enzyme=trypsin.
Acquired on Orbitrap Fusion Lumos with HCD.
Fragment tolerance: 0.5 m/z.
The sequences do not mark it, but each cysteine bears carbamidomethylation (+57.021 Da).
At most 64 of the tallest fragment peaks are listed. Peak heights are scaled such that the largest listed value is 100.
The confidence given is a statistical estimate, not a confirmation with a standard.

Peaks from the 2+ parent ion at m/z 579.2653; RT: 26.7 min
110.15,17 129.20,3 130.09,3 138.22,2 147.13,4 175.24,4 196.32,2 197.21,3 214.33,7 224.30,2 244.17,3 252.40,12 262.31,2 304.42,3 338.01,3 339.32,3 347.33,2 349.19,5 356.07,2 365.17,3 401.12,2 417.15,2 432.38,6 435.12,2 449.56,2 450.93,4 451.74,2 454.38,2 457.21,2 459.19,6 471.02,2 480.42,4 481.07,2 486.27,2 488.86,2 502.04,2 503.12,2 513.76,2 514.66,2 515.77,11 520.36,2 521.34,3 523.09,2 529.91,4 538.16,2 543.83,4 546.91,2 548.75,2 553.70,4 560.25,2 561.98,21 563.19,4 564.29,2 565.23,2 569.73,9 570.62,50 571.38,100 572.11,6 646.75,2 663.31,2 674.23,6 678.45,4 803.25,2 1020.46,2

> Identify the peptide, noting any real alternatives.
1. HNLDNSQSDK (high, 99%)

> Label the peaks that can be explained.
570.62 prec-H2O^2, 252.40 b2, 349.19 y3, 147.13 y1, 480.42 b4, 678.45 y6, 365.17 b3, 129.20 y1-H2O, 244.17 y2-H2O, 347.33 b3-H2O, 262.31 y2

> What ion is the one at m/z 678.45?
You are looking at y6 at m/z 678.45, which corresponds to the last 6 residues (NSQSDK), charge 1+.

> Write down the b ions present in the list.
b2, b3 and b4.

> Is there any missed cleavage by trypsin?
The peptide contains none.

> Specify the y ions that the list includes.
y1, y2, y3 and y6.